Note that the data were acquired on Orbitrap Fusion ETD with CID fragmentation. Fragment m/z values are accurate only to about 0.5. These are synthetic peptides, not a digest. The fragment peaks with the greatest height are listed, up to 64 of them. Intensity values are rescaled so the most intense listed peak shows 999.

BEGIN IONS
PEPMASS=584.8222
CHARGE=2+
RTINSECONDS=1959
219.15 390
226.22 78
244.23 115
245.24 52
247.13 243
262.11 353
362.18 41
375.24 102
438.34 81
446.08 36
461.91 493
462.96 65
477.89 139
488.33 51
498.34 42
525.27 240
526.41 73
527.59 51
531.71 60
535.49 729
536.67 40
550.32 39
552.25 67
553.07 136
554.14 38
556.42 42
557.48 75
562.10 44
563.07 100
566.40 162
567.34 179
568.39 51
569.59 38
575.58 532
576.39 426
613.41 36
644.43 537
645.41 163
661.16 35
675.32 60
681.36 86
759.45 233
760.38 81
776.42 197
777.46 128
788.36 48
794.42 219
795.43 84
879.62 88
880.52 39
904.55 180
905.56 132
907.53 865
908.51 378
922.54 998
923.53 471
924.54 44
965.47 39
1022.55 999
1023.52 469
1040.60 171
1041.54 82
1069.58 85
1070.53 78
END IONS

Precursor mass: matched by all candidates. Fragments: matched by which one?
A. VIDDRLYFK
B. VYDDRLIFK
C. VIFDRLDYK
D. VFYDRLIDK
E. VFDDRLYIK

The answer is D. Totals of matched b and y ions: 4 for A, 4 for B, 3 for C, 16 for D and 8 for E.

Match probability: 99%
Interpreted peaks: {"a2": 219.15, "y2-H2O": 244.23, "b2": 247.13, "y2": 262.11, "y3": 375.24, "y7++": 461.91, "y4": 488.33, "b4": 525.27, "b4 M+1": 526.41, "y8++": 535.49, "precursor-H2O++": 575.58, "y5": 644.43, "y5 M+1": 645.41, "b5": 681.36, "y6": 759.45, "y6 M+1": 760.38, "b6-H2O": 776.42, "b6-H2O M+1": 777.46, "b6": 794.42, "b6 M+1": 795.43, "y7-H2O": 904.55, "y7-H2O M+1": 905.56, "b7": 907.53, "b7 M+1": 908.51, "y7": 922.54, "y7 M+1": 923.53, "b8": 1022.55, "b8 M+1": 1023.52, "y8": 1069.58}